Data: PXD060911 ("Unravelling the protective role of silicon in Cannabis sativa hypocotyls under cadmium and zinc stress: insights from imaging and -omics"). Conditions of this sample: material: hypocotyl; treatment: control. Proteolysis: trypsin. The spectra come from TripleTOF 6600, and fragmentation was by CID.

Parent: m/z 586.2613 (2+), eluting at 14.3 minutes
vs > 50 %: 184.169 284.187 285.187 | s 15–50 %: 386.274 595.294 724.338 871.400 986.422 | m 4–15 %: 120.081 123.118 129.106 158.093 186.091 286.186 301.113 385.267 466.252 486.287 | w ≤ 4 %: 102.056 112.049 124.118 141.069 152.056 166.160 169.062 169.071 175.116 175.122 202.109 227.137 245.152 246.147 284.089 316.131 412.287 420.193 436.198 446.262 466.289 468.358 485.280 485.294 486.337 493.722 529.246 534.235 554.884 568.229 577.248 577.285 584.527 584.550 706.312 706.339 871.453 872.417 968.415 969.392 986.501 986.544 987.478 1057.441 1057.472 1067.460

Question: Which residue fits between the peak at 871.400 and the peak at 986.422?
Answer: It works out to 115.022, which fits aspartate (D) (residue mass 115.027).

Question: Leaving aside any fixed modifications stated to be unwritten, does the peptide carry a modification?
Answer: No reportable modification.

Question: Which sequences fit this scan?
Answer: NADFEEGPHR (near certain, 99%)

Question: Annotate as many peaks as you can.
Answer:
y1+: 175.116
y4+: 466.252
y5+: 595.294
y6+: 724.338
y7+: 871.400
y7++: 436.198
y8+: 986.422
y8++: 493.722
y9+: 1057.472
y9++: 529.246
b2+: 186.091
b3+: 301.113
y5-H2O+: 577.285
y6-H2O+: 706.339
y8-H2O+: 968.415
y8-NH3+: 969.392
b2-NH3+: 169.062
b3-NH3+: 284.089
a2+: 158.093
precursor-H2O++: 577.248
imm. E: 102.056
imm. F: 120.081